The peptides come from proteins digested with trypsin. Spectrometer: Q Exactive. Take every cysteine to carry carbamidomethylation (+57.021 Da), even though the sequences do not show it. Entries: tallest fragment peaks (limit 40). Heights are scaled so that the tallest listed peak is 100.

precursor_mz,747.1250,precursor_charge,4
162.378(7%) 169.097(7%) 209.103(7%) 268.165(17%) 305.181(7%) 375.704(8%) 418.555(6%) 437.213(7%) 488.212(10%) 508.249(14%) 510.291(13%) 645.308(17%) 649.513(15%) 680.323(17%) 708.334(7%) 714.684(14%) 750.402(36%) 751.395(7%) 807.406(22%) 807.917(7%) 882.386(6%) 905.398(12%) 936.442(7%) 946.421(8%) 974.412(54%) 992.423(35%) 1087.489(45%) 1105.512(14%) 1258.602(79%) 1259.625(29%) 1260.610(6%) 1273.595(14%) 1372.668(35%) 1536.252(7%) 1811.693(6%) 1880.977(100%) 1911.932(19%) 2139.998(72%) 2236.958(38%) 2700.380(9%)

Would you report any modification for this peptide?
No modification to report.

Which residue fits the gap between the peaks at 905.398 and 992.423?
Taking the difference yields 87.025, in agreement with serine (S), residue mass 87.032.

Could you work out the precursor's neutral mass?
Mass (neutral) 2984.471 Da, computed as (m/z − 1.00728) × 4.

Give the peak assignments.
169.10 is internal-PA | 209.10 is b2 | 268.17 is internal-PAV | 305.18 is y3 | 437.21 is b4 | 508.25 is b5 | 510.29 is internal-PAVLE | 645.31 is b6 | 680.32 is y6 | 807.41 is y14 2+ | 905.40 is b8 | 946.42 is y8 | 974.41 is b9-H2O | 992.42 is b9 | 1087.49 is b10-H2O | 1105.51 is b10 | 1258.60 is y11 | 1273.60 is b12 | 1372.67 is b13 | 1880.98 is y17 | 1911.93 is b18

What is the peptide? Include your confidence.
HAIDAHMESIPAVLEIPSKEHPYDASK
Confidence in the match: 0.99

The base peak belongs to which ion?
m/z 1880.977 is y17: the last 17 residues (PAVLEIPSKEHPYDASK), charge 1+.

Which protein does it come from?
V-type proton ATPase subunit F (LOC113048109, A0A6P6JZN0, Carassius auratus), residues 76 to 102; the same sequence is also encoded elsewhere (other genes: 1).

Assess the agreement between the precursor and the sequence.
The m/z calculates to 747.1248, so the error is +0.2 ppm.